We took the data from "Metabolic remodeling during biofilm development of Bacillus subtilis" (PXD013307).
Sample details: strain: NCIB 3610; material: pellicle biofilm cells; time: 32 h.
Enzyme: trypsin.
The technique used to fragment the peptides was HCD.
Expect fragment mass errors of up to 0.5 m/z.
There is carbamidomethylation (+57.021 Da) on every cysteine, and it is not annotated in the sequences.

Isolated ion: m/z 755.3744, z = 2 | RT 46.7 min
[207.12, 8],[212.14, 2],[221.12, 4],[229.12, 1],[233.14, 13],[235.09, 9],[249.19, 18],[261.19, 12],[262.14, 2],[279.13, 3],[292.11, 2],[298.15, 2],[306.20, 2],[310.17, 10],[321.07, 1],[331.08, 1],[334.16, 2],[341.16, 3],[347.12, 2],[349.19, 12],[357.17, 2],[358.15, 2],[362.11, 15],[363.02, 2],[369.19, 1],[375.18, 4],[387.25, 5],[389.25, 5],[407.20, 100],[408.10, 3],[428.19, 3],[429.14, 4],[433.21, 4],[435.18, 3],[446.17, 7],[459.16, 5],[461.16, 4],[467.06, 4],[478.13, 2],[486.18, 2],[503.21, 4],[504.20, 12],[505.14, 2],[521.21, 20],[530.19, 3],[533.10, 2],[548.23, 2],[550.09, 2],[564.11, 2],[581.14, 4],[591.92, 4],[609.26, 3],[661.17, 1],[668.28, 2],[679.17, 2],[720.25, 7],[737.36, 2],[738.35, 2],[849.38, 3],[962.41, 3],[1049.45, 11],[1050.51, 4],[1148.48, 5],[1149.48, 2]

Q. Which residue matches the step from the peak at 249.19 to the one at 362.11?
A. The spacing of 112.92 matches leucine or isoleucine (L/I), whose residue mass is 113.08.

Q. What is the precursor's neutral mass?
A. The calculation (m/z − 1.00728) × 2 returns 1508.734 Da.

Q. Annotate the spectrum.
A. 306.20 y2 +MR; 435.18 y3 +E; 720.25 y6 +GID; 849.38 y7 +E; 962.41 y8 +L; 1049.45 y9 +S; 1148.48 y10 +V; 249.19 b2 +(pyro)-QH; 362.11 b3 +L; 461.16 b4 +V; 548.23 b5 +S; 530.19 b5-H2O; 221.12 a2; 334.16 a3; 433.21 a4; 363.02 b3 13C; 1050.51 y9 13C; 1149.48 y10 13C

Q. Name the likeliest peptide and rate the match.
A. (pyro)-QHLVSLEGIDEMR
Certainty: 0.99
Alternative assignments: n/a